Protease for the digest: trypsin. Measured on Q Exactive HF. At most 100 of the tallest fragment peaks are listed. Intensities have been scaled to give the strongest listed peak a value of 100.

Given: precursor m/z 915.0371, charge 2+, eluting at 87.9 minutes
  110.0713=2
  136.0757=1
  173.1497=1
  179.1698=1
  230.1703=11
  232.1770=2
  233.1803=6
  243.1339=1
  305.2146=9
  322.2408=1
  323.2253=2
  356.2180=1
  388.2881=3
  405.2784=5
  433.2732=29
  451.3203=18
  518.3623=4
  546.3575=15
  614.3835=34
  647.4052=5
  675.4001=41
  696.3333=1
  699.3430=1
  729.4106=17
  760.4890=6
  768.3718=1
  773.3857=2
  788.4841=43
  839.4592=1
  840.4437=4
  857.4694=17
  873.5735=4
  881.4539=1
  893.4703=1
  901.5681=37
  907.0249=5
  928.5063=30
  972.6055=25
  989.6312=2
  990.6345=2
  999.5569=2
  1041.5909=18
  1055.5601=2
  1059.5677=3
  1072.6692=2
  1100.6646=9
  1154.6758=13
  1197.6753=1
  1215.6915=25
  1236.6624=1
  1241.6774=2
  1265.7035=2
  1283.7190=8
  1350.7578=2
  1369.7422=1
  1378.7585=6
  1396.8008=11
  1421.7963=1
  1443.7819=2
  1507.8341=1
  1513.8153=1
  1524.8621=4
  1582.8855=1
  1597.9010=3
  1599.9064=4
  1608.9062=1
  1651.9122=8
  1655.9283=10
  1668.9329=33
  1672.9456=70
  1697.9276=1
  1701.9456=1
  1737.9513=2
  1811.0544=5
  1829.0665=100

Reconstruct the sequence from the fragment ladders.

A precursor at m/z 915.0371 with charge 2+ means a neutral mass of 1828.060 Da.

From the C-terminus, the y series, with water plus one proton (19.018) as its origin:
y1 451.3203: +432.3025 = K(+304.21)
y2 614.3835: +163.0632 = Y
y3 729.4106: +115.0271 = D
y4 857.4694: +128.0588 = Q
y5 928.5063: +71.0369 = A
y6 1041.5909: +113.0846 = L/I
y7 1154.6758: +113.0849 = L/I
y8 1283.7190: +129.0432 = E
y9 1396.8008: +113.0818 = L/I
The gap from the last y ion to the whole peptide (MH+) is 432.27, which corresponds to Q with the terminal +304.21

b ions read from the N-terminal end; the starting point is a proton (1.007):
b1 433.2732: +432.2659 = Q with the terminal +304.21
b2 546.3575: +113.0843 = L/I
b3 675.4001: +129.0426 = E
b4 788.4841: +113.0840 = L/I
b5 901.5681: +113.0840 = L/I
b6 972.6055: +71.0374 = A
b7 1100.6646: +128.0591 = Q
b8 1215.6915: +115.0269 = D
b9 1378.7585: +163.0670 = Y
The last b ion falls 432.30 short of MH+ minus water, which corresponds to K(+304.21)

Matched to [+304.2071]-QLELLAQDYK[+304.2071], 1828.059 Da calc. The ladders do not distinguish L from I.

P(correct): 99%
Explained peaks: {"y1": 451.3203, "y2": 614.3835, "y3": 729.4106, "y4": 857.4694, "y5": 928.5063, "y6": 1041.5909, "y7": 1154.6758, "y8": 1283.7190, "y9": 1396.8008, "b1": 433.2732, "b2": 546.3575, "b3": 675.4001, "b4": 788.4841, "b5": 901.5681, "b6": 972.6055, "b7": 1100.6646, "b8": 1215.6915, "b9": 1378.7585, "y4-H2O": 839.4592, "y4-NH3": 840.4437, "y8-H2O": 1265.7035, "b8-H2O": 1197.6753, "a1": 405.2784, "a2": 518.3623, "a3": 647.4052, "a4": 760.4890, "a5": 873.5735, "a7": 1072.6692, "a9": 1350.7578, "precursor": 1829.0665, "internal LE": 243.1339, "internal LEL": 356.2180, "Imm-Y": 136.0757, "intact tag": 305.2146}